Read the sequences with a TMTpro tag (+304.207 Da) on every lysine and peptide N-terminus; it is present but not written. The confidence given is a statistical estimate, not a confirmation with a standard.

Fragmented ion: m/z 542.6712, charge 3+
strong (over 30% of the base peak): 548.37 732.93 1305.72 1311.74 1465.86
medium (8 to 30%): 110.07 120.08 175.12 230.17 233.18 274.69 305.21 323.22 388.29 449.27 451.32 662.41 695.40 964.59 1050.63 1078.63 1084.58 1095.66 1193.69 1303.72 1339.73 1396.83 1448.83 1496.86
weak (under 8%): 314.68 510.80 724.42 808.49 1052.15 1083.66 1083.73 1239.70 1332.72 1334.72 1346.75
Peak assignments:
451.32: y1 +K
548.37: y2 +P
274.69: y2++
662.41: y3 +N
449.27: b2 +GS
695.40: b4 +VF
808.49: b5 +L
964.59: b6 +R
1078.63: b7 +N
1050.63: a7
120.08: immonium F
305.21: tag ion
Possible peptides:
1) GSVFLRNPK	99%
Chemical formula: C62[13C]14H126N16[15N]4O18
Calculated mass: 1624.9910 Da
Mass error: +0.5 ppm
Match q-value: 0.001
Order not fixed by the main ion series: G1-S2, V3-F4

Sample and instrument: This one is from Mus musculus. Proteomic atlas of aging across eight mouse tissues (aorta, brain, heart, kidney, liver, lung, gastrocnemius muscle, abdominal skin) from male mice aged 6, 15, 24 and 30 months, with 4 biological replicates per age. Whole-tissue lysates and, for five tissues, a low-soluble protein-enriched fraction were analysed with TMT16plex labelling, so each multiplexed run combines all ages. Sample conditions: strain: C57BL/6J; genotype: wild type; mixed in run: ages 6, 15, 24 and 30 months. The proteins had been digested by trypsin. MS instrument: Orbitrap Fusion Lumos.